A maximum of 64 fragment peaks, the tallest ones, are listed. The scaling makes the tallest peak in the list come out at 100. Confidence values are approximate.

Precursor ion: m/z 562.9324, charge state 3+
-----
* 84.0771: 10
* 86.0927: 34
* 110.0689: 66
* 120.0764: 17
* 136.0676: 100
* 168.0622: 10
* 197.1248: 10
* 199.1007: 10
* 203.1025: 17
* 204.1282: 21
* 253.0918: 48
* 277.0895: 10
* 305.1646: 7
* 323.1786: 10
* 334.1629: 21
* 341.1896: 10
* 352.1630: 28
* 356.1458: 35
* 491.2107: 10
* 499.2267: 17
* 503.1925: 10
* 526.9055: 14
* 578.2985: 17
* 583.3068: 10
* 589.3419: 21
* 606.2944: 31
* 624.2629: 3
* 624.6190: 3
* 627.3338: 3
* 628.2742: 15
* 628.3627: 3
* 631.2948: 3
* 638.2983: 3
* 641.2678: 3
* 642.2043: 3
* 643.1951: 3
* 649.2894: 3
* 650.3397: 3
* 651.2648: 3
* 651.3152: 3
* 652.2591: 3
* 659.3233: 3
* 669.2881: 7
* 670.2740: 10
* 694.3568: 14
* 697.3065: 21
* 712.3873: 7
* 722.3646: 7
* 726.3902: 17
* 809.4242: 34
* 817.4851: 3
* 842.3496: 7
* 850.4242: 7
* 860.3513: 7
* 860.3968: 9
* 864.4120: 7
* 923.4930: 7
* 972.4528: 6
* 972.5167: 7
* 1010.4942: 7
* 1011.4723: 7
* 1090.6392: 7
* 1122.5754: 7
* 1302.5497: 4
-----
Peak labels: 204.1282 -> y_2 +GK, 341.1896 -> y_3 +H, 583.3068 -> y_5 +EL, 712.3873 -> y_6 +E, 809.4242 -> y_7 +P, 972.4528 -> y_8 +Y, 253.0918 -> b_2 +HD, 352.1630 -> b_3 +V, 499.2267 -> b_4 +F, 628.2742 -> b_5 +E, 323.1786 -> y_3-H2O, 694.3568 -> y_6-H2O, 659.3233 -> y_11-H2O²⁺, 334.1629 -> b_3-H2O, 697.3065 -> b_6-H2O, 860.3513 -> b_7-H2O, 356.1458 -> int PEE, 491.2107 -> int DVFE, 110.0689 -> immonium H
First choice: HDVFESYPEELHGK
Reliability: 99%
Molecular formula: C76H107N19O25; Calculated monoisotopic mass: 1685.7686 Da; Mass error: +4.0 ppm; Matched intensity: 44%; Bond coverage: 10 of 13; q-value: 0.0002; Precursor neutral mass: 1685.775 Da; Residues the ladder does not order: H1-D2, E10-L11, G13-K14

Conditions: Phosphopeptide enrichment by HAMMOC (hydroxy acid-modified metal oxide chromatography) followed by LC-MS/MS; some runs analyse a precipitate fraction. Digestion protease: trypsin.